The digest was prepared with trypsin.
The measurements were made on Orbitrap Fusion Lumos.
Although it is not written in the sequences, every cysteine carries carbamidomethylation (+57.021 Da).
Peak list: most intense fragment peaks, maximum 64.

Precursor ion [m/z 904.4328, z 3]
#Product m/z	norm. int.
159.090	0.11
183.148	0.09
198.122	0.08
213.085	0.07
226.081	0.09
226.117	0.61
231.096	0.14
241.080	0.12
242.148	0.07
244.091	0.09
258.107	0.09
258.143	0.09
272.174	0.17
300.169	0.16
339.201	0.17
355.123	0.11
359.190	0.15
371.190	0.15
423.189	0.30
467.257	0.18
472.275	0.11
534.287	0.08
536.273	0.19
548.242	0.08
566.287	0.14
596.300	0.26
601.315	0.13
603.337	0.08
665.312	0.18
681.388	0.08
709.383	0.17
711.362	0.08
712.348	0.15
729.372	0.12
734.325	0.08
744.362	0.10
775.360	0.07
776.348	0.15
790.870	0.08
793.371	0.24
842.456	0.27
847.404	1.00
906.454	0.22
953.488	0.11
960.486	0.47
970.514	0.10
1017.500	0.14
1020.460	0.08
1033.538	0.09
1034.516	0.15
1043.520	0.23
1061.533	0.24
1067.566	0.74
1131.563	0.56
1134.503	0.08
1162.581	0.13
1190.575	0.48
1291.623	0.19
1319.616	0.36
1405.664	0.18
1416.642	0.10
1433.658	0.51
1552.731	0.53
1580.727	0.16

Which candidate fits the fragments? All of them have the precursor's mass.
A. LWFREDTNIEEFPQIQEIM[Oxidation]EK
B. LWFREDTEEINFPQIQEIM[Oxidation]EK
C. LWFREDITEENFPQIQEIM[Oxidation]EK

Candidate C, LWFREDITEENFPQIQEIM[Oxidation]EK. Match counts for b and y ions: 14 for A, 15 for B and 18 for C.

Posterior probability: 0.99
Fragment annotation:
y3	423.19
y4	536.27
y5	665.31
y6	793.37
y7	906.45
y8	1034.52
y9	1131.56
y9^2+	566.29
b2	300.17
b4	603.34
b6	847.40
b7	960.49
b8	1061.53
b9	1190.58
b10	1319.62
b11	1433.66
b12	1580.73
b12^2+	790.87
y2-18	258.14
y3-64	359.19
y4-64	472.28
y5-64	601.32
y6-64	729.37
y6-18	775.36
y6-17	776.35
y7-64	842.46
y8-64	970.51
y9-64	1067.57
y9-64^2+	534.29
b8-18	1043.52
b11-17	1416.64
a2	272.17
a8	1033.54
a9	1162.58
a10	1291.62
a11	1405.66
a12	1552.73
int. PQ-28	198.12
int. TE-18	213.09
int. EN-18	226.08
int. PQ	226.12
int. TE	231.10
int. QI	242.15
int. EN	244.09
int. QE	258.11
int. PQI	339.20
int. IQE	371.19
int. PQIQ	467.26
int. FRED	548.24
int. PQIQE	596.30
int. PQIQEI	709.38
imm(W)	159.09